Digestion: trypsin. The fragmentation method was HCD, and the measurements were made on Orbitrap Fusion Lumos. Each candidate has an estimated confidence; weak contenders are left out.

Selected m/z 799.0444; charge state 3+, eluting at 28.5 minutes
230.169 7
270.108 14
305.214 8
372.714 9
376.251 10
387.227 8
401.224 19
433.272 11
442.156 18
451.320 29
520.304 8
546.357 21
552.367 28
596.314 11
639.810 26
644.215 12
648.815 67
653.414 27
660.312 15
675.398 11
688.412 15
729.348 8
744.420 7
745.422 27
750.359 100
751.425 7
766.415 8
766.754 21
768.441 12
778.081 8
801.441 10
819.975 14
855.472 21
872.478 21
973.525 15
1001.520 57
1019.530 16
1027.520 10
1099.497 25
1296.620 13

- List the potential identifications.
  (+304.21)-AGLES(+79.97)GAEPGDGDSDTTK(+304.21)
Confidence: near certain
Also possible: none in contention

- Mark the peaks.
  270.108 (int(PGD)) | 305.214 (tag ion) | 376.251 (b1+) | 433.272 (b2+) | 442.156 (int(PGDGD)) | 451.320 (y1+) | 546.357 (b3+) | 552.367 (y2+) | 639.810 (y10-H2O++) | 648.815 (y10++) | 653.414 (y3+) | 675.398 (b4+) | 744.420 (b5-H3PO4+) | 768.441 (y4+) | 801.441 (b6-H3PO4+) | 855.472 (y5+) | 872.478 (b7-H3PO4+) | 1001.520 (b8-H3PO4+) | 1027.520 (y7+) | 1099.497 (b8+) | 1296.620 (y10+)

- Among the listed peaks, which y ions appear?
  y1, y2, y3, y4, y5, y7 and y10.

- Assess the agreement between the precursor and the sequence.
  Calc. m/z 799.0434, error +1.2 ppm.